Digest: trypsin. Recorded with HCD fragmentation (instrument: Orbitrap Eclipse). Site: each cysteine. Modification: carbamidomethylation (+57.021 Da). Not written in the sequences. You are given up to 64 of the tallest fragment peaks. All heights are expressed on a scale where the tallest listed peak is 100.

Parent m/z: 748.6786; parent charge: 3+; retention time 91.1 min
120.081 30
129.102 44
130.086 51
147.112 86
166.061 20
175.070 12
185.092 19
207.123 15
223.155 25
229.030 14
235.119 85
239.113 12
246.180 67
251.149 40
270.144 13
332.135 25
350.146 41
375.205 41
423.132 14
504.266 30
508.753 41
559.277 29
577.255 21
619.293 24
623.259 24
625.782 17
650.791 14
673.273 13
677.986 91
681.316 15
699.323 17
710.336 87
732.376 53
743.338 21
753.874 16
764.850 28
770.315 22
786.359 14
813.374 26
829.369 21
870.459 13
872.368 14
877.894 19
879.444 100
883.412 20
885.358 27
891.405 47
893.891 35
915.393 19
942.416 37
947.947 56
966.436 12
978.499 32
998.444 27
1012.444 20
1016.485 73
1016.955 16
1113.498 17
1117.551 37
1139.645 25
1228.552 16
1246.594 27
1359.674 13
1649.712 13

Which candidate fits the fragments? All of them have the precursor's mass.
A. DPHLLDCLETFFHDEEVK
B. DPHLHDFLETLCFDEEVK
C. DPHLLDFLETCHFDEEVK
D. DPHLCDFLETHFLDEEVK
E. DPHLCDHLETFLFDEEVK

D = DPHLCDFLETHFLDEEVK. b and y ions with a match: 9 for A, 9 for B, 9 for C, 19 for D and 12 for E.

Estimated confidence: high, 99%
Peak labels: 147.112 [y1 +K], 246.180 [y2 +V], 504.266 [y4 +EE], 619.293 [y5 +D], 732.376 [y6 +L], 879.444 [y7 +F], 508.753 [y8^2 +H], 1117.551 [y9 +T], 559.277 [y9^2], 1246.594 [y10 +E], 1359.674 [y11 +L], 753.874 [y12^2 +F], 891.405 [y14^2 +CD], 947.947 [y15^2 +L], 677.986 [y16^3 +H], 710.336 [y17^3 +P], 350.146 [b3 +DPH], 623.259 [b5 +LC], 885.358 [b7 +DF], 998.444 [b8 +L], 813.374 [b13^2], 129.102 [y1-18], 130.086 [y1-17], 332.135 [b3-18], 185.092 [a2], 207.123 [internal-PH-28], 223.155 [internal-HL-28], 235.119 [internal-PH], 239.113 [internal-TH], 251.149 [internal-HL], 423.132 [internal-CDF], 120.081 [imm F]